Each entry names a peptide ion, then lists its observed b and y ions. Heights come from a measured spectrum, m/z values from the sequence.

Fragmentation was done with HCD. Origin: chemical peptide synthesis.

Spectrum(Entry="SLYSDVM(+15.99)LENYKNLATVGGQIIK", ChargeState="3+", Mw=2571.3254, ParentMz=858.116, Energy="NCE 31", ions=[(147.1128, 2020, "y1+"), (187.1441, 637, "y3++"), (201.1234, 10000, "b2+"), (260.1969, 2404, "y2+"), (364.1867, 2301, "b3+"), (373.2809, 764, "y3+"), (451.2187, 1076, "b4+"), (558.3610, 1364, "y5+"), (566.2457, 735, "b5+"), (615.3824, 6655, "y6+"), (621.3824, 581, "y12++"), (665.3141, 519, "b6+"), (714.4509, 2703, "y7+"), (730.3423, 732, "b12++"), (759.9355, 659, "y14++"), (815.4985, 5840, "y8+"), (824.4568, 1407, "y15++"), (880.9989, 1914, "y16++"), (886.5356, 5942, "y9+"), (954.5166, 3352, "y17++"), (999.6197, 1556, "y10+"), (1004.0508, 2184, "y18++"), (1061.5643, 1870, "y19++"), (1105.0803, 5322, "y20++"), (1113.6626, 2510, "y11+"), (1186.6119, 4089, "y21++"), (1241.7576, 739, "y12+"), (1404.8209, 638, "y13+"), (1647.9065, 737, "y15+")])

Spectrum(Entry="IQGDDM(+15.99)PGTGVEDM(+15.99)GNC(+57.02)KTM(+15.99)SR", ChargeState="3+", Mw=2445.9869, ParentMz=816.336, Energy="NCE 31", ions=[(175.1190, 701, "y1+"), (242.1499, 5303, "b2+"), (299.1714, 564, "b3+"), (485.2157, 475, "y8++"), (510.2341, 1004, "y4+"), (558.7334, 1192, "y9++"), (616.2468, 904, "y10++"), (676.2607, 668, "b6+"), (680.7681, 690, "y11++"), (730.3024, 1065, "y12++"), (758.8130, 2192, "y13++"), (773.3134, 1647, "b7+"), (798.3597, 1244, "y6+"), (809.3369, 638, "y14++"), (837.8477, 1240, "y15++"), (886.3740, 10000, "y16++"), (959.8917, 648, "y17++"), (969.4241, 671, "y8+"), (1017.4052, 994, "y18++"), (1103.4294, 4021, "y20++"), (1116.4595, 886, "y9+"), (1167.4587, 526, "y21++"), (1231.4865, 475, "y10+"), (1360.5291, 969, "y11+")])

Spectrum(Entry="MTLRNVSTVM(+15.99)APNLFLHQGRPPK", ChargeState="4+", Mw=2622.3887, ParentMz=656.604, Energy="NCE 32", ions=[(147.1128, 1443, "y1+"), (171.1128, 917, "y3++"), (228.1380, 576, "y6+++"), (244.1656, 1790, "y2+"), (341.2183, 2145, "y3+"), (410.2328, 789, "y7++"), (452.2395, 712, "b8++"), (468.6017, 1196, "y12+++"), (502.2806, 634, "b4+"), (540.3091, 654, "y9++"), (554.3409, 1616, "y5+"), (574.3154, 709, "y15+++"), (575.2914, 625, "b10++"), (596.8511, 585, "y10++"), (616.3235, 1427, "b5+"), (653.8726, 612, "y11++"), (682.3995, 1476, "y6+"), (702.3989, 10000, "y12++"), (715.3920, 2102, "b6+"), (737.9175, 5430, "y13++"), (802.4240, 2296, "b7+"), (811.4352, 6030, "y14++"), (819.4584, 2666, "y7+"), (831.4567, 665, "y22+++"), (846.4340, 545, "b15++"), (860.9694, 1211, "y15++"), (903.4717, 3645, "b8+"), (911.4933, 645, "y16++"), (932.5425, 810, "y8+"), (1002.5401, 1521, "b9+"), (1004.5435, 684, "y18++"), (1079.6108, 1061, "y9+"), (1220.6125, 508, "b11+")])

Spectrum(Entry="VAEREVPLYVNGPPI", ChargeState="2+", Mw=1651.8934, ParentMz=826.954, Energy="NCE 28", ions=[(132.1019, 1907, "y1+"), (229.1547, 3284, "y2+"), (326.2074, 10000, "y3+"), (383.2289, 3174, "y4+"), (578.8217, 1492, "b10++"), (596.3402, 2087, "y6+"), (664.3539, 3359, "b12++"), (684.3675, 7935, "b6+"), (872.4876, 1738, "y8+"), (969.5404, 2245, "y9+"), (1057.5676, 3657, "b9+"), (1156.6361, 2837, "b10+"), (1270.6790, 3259, "b11+"), (1327.7004, 6646, "b12+")])

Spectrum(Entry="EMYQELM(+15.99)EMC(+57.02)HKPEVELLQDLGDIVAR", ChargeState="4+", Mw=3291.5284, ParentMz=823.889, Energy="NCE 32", ions=[(175.1190, 1078, "y1+"), (246.1561, 834, "y2+"), (261.0904, 1416, "b2+"), (345.2245, 1862, "y3+"), (372.2242, 275, "y7++"), (424.1537, 323, "b3+"), (458.3085, 2578, "y4+"), (493.7669, 157, "y9++"), (552.2123, 233, "b4+"), (573.3355, 2035, "y5+"), (630.3569, 10000, "y6+"), (681.2549, 248, "b5+"), (743.4410, 2394, "y7+"), (794.3389, 115, "b6+"), (858.4680, 3723, "y8+"), (966.5311, 120, "y17++"), (986.5266, 1605, "y9+"), (1040.9277, 179, "b16++"), (1099.6106, 218, "y10+"), (1275.5546, 292, "b20++")])

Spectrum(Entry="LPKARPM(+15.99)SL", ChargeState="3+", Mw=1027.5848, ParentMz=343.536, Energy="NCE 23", ions=[(132.1019, 969, "y1+"), (211.1441, 435, "b2+"), (219.1339, 514, "y2+"), (283.6923, 208, "b5++"), (332.2187, 72, "b6++"), (339.2391, 115, "b3+"), (405.7364, 2581, "b7++"), (409.7313, 466, "y7++"), (449.2524, 10000, "b8++"), (458.2577, 7031, "y8++"), (463.2221, 104, "y4+"), (619.3232, 53, "y5+"), (690.3604, 1020, "y6+"), (810.4655, 63, "b7+"), (818.4553, 370, "y7+")])

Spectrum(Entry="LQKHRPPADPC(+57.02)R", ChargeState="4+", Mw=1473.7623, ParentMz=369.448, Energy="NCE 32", ions=[(175.1190, 4592, "y1+"), (216.6048, 3894, "y3++"), (242.1499, 939, "b2+"), (254.1555, 654, "b4++"), (254.1574, 654, "b6+++"), (286.5083, 446, "b7+++"), (332.2061, 464, "b5++"), (335.1496, 5771, "y2+"), (369.1822, 400, "y9+++"), (380.7325, 825, "b6++"), (429.2589, 297, "b7++"), (432.2024, 10000, "y3+"), (464.7774, 920, "b8++"), (484.7402, 1177, "y8++"), (522.2909, 599, "b9++"), (553.2697, 349, "y9++"), (663.4049, 315, "b5+"), (812.3719, 249, "y7+")])

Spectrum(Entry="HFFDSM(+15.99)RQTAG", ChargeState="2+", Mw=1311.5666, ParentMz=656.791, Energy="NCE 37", ions=[(147.0764, 170, "y2+"), (285.1346, 10000, "b2+"), (432.2030, 384, "b3+"), (469.2029, 126, "b7++"), (532.2838, 593, "y5+"), (547.2300, 638, "b4+"), (634.2620, 106, "b5+"), (766.3512, 1160, "y7+"), (881.3782, 793, "y8+"), (1028.4465, 2042, "y9+"), (1175.5150, 967, "y10+")])

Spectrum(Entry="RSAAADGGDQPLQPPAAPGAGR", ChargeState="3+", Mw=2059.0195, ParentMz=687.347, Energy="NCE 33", ions=[(175.1190, 768, "y1+"), (229.1295, 402, "y5++"), (348.6930, 1066, "y8++"), (386.2146, 493, "b4+"), (397.2194, 4685, "y9++"), (401.1779, 490, "b9++"), (457.2518, 2505, "y5+"), (465.2072, 600, "b10++"), (513.7336, 716, "b11++"), (528.2889, 522, "y6+"), (572.2787, 1285, "b6+"), (599.3260, 603, "y7+"), (629.3002, 368, "b7+"), (686.3217, 619, "b8+"), (696.3787, 2656, "y8+"), (793.4315, 10000, "y9+"), (801.3486, 2888, "b9+"), (921.4901, 1071, "y10+"), (929.4072, 5781, "b10+"), (1131.6270, 360, "y12+"), (1139.5439, 787, "b12+"), (1267.6025, 1058, "b13+")])

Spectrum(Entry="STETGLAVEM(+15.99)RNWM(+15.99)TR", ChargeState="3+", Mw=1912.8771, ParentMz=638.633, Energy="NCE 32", ions=[(175.1190, 3184, "y1+"), (189.0870, 5952, "b2+"), (513.7340, 1624, "y7++"), (578.2553, 2600, "y8++"), (589.2828, 1418, "b6+"), (596.2874, 2126, "b11++"), (627.7896, 2520, "y9++"), (663.3081, 8213, "y10++"), (719.8501, 1370, "y11++"), (748.3608, 8691, "y12++"), (759.3883, 941, "b8+"), (798.8847, 9453, "y13++"), (863.4060, 10000, "y14++")])

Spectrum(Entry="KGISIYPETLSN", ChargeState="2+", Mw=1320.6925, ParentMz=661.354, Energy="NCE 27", ions=[(133.0608, 5430, "y1+"), (186.1237, 116, "b2+"), (220.0928, 10000, "y2+"), (299.2078, 630, "b3+"), (333.1768, 1204, "y3+"), (380.2236, 191, "b7++"), (386.2398, 261, "b4+"), (434.2245, 541, "y4+"), (444.7449, 316, "b8++"), (495.2687, 1383, "b9++"), (499.3239, 2354, "b5+"), (551.8108, 433, "b10++"), (595.3268, 1813, "b11++"), (660.3199, 3816, "y6+"), (662.3872, 6094, "b6+"), (759.4399, 172, "b7+"), (823.3832, 1444, "y7+"), (888.4825, 2261, "b8+"), (989.5302, 4802, "b9+"), (1102.6143, 6797, "b10+"), (1189.6464, 2908, "b11+"), (1193.6049, 440, "y11+")])

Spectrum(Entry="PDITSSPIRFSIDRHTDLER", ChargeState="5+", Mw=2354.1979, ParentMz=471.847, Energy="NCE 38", ions=[(175.1190, 8823, "y1+"), (213.0870, 10000, "b2+"), (304.1616, 2462, "y2+"), (326.1711, 3098, "b3+"), (385.6932, 2018, "y6++"), (417.2456, 5845, "y3+"), (427.2187, 1576, "b4+"), (463.7438, 4597, "y7++"), (515.6025, 1310, "y12+++"), (532.2725, 1757, "y4+"), (553.2971, 3816, "y13+++"), (585.6481, 6899, "y14+++"), (608.6515, 1300, "b16+++"), (614.6588, 1713, "y15+++"), (621.3153, 1167, "y10++"), (633.3203, 2185, "y5+"), (643.6694, 1873, "y16+++"), (677.3520, 5757, "y17+++"), (770.3792, 2352, "y6+")])

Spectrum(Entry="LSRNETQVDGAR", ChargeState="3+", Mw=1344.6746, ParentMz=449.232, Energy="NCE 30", ions=[(175.1190, 1530, "y1+"), (201.1234, 294, "b2+"), (209.6059, 116, "y4++"), (246.1561, 256, "y2+"), (259.1401, 305, "y5++"), (300.6586, 547, "b5++"), (303.1775, 9019, "y3+"), (351.1825, 1018, "b6++"), (357.2245, 223, "b3+"), (415.2118, 569, "b7++"), (418.2045, 10000, "y4+"), (471.2674, 673, "b4+"), (517.2729, 8750, "y5+"), (573.2865, 820, "y10++"), (600.3100, 2778, "b5+"), (616.8026, 3555, "y11++"), (645.3315, 2947, "y6+"), (701.3577, 2678, "b6+"), (746.3792, 228, "y7+"), (829.4163, 3560, "b7+"), (989.4647, 90, "y9+")])

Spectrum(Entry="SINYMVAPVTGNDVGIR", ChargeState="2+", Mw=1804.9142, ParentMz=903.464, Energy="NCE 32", ions=[(175.1190, 859, "y1+"), (201.1234, 1494, "b2+"), (288.2030, 116, "y2+"), (315.1663, 5581, "b3+"), (345.2245, 724, "y3+"), (444.2929, 2930, "y4+"), (478.2296, 2620, "b4+"), (514.2802, 356, "y10++"), (549.7988, 126, "y11++"), (559.3198, 218, "y5+"), (609.2701, 712, "b5+"), (708.3385, 286, "b6+"), (730.3842, 671, "y7+"), (779.3756, 172, "b7+"), (831.4319, 933, "y8+"), (930.5003, 310, "y9+"), (1027.5531, 10000, "y10+"), (1098.5902, 6318, "y11+"), (1197.6586, 3223, "y12+"), (1328.6991, 1365, "y13+"), (1491.7625, 227, "y14+"), (1605.8053, 54, "y15+")])